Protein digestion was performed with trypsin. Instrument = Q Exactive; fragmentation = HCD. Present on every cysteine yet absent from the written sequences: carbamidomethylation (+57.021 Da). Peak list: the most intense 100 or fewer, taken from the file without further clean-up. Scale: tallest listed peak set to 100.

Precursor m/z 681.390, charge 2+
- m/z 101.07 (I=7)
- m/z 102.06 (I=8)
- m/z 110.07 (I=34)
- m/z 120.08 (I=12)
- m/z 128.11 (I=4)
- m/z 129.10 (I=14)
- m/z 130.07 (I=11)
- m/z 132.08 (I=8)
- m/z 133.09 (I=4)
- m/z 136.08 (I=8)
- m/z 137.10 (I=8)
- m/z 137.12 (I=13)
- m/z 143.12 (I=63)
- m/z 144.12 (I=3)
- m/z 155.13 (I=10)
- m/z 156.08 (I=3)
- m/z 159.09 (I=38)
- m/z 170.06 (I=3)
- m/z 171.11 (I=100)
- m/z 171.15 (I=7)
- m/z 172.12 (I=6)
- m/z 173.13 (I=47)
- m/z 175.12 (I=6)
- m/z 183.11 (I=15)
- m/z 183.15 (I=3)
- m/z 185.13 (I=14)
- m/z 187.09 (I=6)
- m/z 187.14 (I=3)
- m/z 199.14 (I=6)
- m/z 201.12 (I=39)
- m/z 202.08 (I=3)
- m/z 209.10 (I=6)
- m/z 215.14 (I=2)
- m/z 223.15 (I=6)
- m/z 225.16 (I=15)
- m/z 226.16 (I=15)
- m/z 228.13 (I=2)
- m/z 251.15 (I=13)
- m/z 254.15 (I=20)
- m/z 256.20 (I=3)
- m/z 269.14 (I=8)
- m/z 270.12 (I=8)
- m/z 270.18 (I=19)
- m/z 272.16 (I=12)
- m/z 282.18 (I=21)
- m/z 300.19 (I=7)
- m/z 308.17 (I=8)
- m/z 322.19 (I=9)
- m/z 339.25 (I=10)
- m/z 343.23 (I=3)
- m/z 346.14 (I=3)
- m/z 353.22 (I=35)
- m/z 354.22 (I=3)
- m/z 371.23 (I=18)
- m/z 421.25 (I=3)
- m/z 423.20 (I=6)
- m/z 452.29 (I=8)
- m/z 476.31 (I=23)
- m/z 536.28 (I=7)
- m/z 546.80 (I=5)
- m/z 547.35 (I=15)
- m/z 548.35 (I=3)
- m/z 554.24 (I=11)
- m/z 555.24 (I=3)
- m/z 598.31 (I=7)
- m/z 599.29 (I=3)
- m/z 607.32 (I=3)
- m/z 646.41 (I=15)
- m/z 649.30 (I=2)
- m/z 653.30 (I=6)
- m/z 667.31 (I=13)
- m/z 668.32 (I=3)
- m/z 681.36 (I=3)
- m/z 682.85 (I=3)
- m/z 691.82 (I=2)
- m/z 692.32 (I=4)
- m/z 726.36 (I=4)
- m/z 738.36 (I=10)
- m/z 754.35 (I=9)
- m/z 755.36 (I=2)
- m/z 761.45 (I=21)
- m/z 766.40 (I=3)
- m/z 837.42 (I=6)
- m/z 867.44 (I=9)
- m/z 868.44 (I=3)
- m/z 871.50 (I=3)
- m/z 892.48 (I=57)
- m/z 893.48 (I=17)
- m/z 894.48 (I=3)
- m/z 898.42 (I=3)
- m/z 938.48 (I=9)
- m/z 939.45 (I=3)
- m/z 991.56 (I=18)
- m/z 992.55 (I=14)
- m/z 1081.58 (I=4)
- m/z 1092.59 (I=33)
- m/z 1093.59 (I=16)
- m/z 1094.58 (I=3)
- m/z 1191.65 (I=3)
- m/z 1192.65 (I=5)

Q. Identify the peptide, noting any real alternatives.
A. VAVTVMDVAHLAK[+8.0142], probability 0.99

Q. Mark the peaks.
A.
110.07: immonium H
137.12: y1-H2O
143.12: a2
144.12: a2 M+1
155.13: y1
171.11: b2
172.12: b2 M+1
173.13: internal VT-CO
183.11: internal VT-H2O
185.13: internal LA
201.12: internal VT
209.10: internal AH
223.15: internal HL-CO
251.15: internal HL
254.15: internal AVT-H2O
270.18: b3
272.16: internal AVT
282.18: internal VTV-H2O
300.19: internal VTV
308.17: internal VAH
322.19: internal AHL
339.25: y3
343.23: a4
346.14: internal VMD
353.22: b4-H2O
354.22: b4-H2O M+1
371.23: b4
423.20: internal DVAH
452.29: b5-H2O
476.31: y4
546.80: y10^2+
547.35: y5
548.35: y5 M+1
646.41: y6
761.45: y7
892.48: y8
893.48: y8 M+1
894.48: y8 M+2
991.56: y9
1092.59: y10
1093.59: y10 M+1
1191.65: y11
1192.65: y11 M+1

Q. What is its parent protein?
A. RRP12-like protein (RRP12, Q5JTH9), residues 968 to 980.